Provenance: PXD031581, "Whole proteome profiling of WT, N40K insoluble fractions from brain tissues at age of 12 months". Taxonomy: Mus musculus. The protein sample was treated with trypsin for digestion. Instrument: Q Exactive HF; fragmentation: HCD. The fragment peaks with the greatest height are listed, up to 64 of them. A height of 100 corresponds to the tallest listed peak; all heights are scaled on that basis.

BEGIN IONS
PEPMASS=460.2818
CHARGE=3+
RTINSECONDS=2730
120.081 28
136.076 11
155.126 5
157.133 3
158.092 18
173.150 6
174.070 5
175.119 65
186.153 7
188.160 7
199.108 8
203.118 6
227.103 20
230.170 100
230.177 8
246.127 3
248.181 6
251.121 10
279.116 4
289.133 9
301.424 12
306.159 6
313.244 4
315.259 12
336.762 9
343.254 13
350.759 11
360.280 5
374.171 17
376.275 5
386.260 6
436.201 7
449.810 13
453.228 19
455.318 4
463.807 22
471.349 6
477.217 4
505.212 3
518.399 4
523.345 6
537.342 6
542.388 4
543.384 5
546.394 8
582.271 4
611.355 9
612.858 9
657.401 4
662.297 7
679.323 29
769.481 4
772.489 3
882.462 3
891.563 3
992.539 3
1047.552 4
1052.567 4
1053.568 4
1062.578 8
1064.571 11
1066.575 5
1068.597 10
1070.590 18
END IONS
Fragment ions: 175.119 = y1, 306.159 = y2, 453.228 = y3, 582.271 = y4, 679.323 = y5, 343.254 = b1, 350.759 = b2^2+, 463.807 = b4^2+, 537.342 = b5^2+, 158.092 = y1-17, 289.133 = y2-17, 436.201 = y3-17, 662.297 = y5-17, 315.259 = a1, 374.171 = int(PEF), 505.212 = int(PEFM), 120.081 = immonium F, 230.170 = cleaved tag
ID: [+229.1629]-LK[+229.1629]PEFMR (confidence 0.99)
Mods: a TMT 6/10/11-plex tag on the N-terminus and a TMT 6/10/11-plex tag on K2; Calculated mass: 1377.8208 Da; Cleavages seen: 6 of 6; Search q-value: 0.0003; Neutral mass: 1377.824 Da; Stretches of unproven order: none